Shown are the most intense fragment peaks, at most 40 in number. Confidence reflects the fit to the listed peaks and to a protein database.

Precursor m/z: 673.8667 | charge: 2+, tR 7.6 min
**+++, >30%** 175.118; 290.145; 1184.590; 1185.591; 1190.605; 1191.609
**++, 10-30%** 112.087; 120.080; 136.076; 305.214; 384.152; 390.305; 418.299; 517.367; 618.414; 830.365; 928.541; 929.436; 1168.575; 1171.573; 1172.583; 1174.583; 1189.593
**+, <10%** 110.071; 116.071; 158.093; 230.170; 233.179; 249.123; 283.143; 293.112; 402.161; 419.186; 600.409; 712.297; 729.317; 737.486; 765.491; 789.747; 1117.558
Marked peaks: 175.118 y1 | 290.145 y2 | 419.186 y3 | 729.317 y5 | 830.365 y6 | 929.436 y7 | 418.299 b1 | 517.367 b2 | 618.414 b3 | 765.491 b4 | 928.541 b5 | 158.093 y1-NH3 | 402.161 y3-NH3 | 712.297 y5-NH3 | 600.409 b3-H2O | 390.305 a1 | 737.486 a4 | 249.123 int TF | 293.112 int YE | 112.087 immonium R-NH3 | 120.080 immonium F | 136.076 immonium Y | 305.214 intact tag
Best hit: [TMTpro]-LVTFYEDR
P(correct): 99%
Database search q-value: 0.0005
Organism: Homo sapiens
Precursor neutral mass: 1345.719 Da
Order taken from the database: none

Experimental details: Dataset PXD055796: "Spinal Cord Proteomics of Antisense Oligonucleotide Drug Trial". Species sampled: Homo sapiens. Recorded for this sample: run type: fraction series; material: spinal cord tissue; extract: high-pH reversed-phase peptide fraction; fraction: 87. Digestion: trypsin. Data were collected with HCD fragmentation on Orbitrap Astral.